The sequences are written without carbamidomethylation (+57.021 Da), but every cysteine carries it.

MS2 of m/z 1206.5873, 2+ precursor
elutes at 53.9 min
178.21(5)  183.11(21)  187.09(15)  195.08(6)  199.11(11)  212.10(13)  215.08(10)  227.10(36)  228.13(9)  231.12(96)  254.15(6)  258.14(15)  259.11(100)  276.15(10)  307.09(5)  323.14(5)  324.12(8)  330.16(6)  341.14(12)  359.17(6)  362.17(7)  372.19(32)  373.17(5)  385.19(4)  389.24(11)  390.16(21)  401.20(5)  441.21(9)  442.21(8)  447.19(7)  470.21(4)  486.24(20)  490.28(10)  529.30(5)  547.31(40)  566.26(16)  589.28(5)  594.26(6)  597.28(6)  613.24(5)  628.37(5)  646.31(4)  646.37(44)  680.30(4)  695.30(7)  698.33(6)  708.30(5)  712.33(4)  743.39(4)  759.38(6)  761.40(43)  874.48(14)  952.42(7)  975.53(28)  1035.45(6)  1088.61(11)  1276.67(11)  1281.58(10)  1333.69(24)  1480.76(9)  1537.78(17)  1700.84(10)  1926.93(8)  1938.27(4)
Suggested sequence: [+26.0157]-TMINPEYGFGGMLTIDVGTLEK (more likely than not)
Measured neutral mass: 2411.160 Da
Peak assignments: 276.15: y(2), 389.24: y(3), 490.28: y(4), 547.31: y(5), 646.37: y(6), 761.40: y(7), 874.48: y(8), 975.53: y(9), 1088.61: y(10), 1276.67: y(12), 1333.69: y(13), 1480.76: y(14), 1537.78: y(15), 1700.84: y(16), 1926.93: y(18), 259.11: b(2), 372.19: b(3), 486.24: b(4), 712.33: b(6), 258.14: y(2)-18, 529.30: y(5)-18, 628.37: y(6)-18, 743.39: y(7)-18, 566.26: b(5)-17, 695.30: b(6)-17, 231.12: a(2), 199.11: internal PE-28, 212.10: internal NP, 227.10: internal PE, 228.13: internal IN, 323.14: internal NPE-18, 330.16: internal TID, 341.14: internal NPE, 359.17: internal MIN, 373.17: internal DVGT, 390.16: internal PEY, 401.20: internal GTLE, 447.19: internal PEYG, 594.26: internal PEYGF

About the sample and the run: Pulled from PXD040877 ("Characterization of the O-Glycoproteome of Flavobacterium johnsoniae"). The biological source of the sample is Flavobacterium johnsoniae UW101. The sample: strain: UW101; material: soluble fraction; extract: SDS-PAGE gel bands, trypsin digest. Cleavage enzyme: trypsin. The data come from Orbitrap Fusion Lumos.